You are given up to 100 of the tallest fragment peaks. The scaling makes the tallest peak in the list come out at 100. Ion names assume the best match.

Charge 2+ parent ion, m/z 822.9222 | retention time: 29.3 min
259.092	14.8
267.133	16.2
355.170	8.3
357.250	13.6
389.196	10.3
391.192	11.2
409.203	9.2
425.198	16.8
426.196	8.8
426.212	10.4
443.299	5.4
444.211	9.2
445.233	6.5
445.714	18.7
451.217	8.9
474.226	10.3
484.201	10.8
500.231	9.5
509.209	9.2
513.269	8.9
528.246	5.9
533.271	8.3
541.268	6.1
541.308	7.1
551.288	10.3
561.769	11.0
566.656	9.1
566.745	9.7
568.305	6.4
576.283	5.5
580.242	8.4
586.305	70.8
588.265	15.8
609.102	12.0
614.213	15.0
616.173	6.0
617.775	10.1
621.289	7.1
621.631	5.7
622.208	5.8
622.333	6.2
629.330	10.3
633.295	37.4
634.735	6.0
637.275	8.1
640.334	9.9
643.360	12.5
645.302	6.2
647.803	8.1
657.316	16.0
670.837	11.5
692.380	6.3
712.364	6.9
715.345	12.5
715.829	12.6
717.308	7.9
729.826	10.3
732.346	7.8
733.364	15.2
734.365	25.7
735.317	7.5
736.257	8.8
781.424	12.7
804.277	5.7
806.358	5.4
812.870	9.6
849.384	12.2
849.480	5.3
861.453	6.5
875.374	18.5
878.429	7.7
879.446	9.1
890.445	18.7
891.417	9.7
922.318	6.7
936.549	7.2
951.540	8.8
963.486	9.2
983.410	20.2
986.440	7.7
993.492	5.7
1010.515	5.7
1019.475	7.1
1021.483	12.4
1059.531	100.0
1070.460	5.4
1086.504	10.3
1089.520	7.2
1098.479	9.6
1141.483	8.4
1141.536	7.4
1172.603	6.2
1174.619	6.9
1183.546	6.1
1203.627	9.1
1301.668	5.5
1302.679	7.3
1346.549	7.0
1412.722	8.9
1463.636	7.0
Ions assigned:
ion	m/z
y(7)++	425.198
b(5)-H2O	568.305
b(5)	586.305
y(6)	734.365
y(7)	849.384
y(9)	1059.531
b(10)	1141.536
y(10)	1172.603
y(11)	1301.668
y(11) isotope	1302.679
Candidates, best first:
#1 TLEELPLDTETVER (90%)
Mods: none; Formula: C70H117N17O28; Precursor mass error: +2.7 ppm; Share of listed intensity explained: 23%; Bonds covered: 6 of 13; Measured neutral mass: 1643.830 Da; Order not shown by the fragments: T1-E3, P6-L7, T9-E10, T11-R14

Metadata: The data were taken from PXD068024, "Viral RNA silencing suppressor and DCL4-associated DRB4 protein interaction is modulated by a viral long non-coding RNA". Sample from Nicotiana benthamiana. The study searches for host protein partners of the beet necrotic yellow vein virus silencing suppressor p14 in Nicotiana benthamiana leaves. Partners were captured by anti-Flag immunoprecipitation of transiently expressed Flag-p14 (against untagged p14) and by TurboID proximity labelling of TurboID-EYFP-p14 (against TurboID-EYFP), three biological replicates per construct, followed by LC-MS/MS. Recorded for this sample: material: leaf; treatment: TurboID-EYFP-p14 (bait); extract: streptavidin enrichment of biotinylated proteins; dose: 200 µM biotin; time: 40 h post-infiltration plus 6 h biotin; method: timsTOF Pro 2, DDA. The peptides come from proteins digested with trypsin.